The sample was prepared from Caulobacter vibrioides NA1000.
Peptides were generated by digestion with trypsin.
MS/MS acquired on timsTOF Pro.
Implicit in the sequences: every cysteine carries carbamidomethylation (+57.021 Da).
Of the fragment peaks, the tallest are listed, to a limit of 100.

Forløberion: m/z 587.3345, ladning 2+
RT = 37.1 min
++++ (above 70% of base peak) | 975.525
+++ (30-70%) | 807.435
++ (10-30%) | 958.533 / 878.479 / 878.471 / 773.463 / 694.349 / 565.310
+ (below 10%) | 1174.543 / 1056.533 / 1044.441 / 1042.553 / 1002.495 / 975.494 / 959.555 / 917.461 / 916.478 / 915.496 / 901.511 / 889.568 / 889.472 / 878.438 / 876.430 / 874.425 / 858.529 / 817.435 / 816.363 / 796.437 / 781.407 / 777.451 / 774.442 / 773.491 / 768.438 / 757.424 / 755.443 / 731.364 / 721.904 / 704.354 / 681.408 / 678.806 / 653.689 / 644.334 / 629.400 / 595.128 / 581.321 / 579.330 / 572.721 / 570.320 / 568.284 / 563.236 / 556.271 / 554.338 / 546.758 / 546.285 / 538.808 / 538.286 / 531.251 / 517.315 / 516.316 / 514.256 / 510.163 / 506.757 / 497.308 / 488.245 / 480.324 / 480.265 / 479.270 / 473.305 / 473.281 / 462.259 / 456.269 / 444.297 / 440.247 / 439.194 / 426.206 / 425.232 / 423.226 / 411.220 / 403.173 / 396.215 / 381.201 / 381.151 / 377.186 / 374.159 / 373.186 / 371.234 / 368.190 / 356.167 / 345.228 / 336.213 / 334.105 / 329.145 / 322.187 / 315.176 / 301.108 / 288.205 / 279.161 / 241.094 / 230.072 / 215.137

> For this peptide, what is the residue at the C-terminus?
That is arginine (R).

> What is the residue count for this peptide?
11 residues long.

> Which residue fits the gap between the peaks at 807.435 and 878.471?
The gap equals 71.036 and corresponds to alanine (A), which has a residue mass of 71.037.

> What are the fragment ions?
480.324 b(5)
565.310 y(5)
694.349 y(6)
807.435 y(7)
878.471 y(8)
975.525 y(9)

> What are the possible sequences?
VVPALEGLGYR
Probability: 99%
Apparently also in the isolation window: VDGGAGSLLDLR [z=2] - y(2) 288.205, b(4) 329.145, y(4) 516.316, y(5) 629.400, y(9) 901.511, y(10) 958.533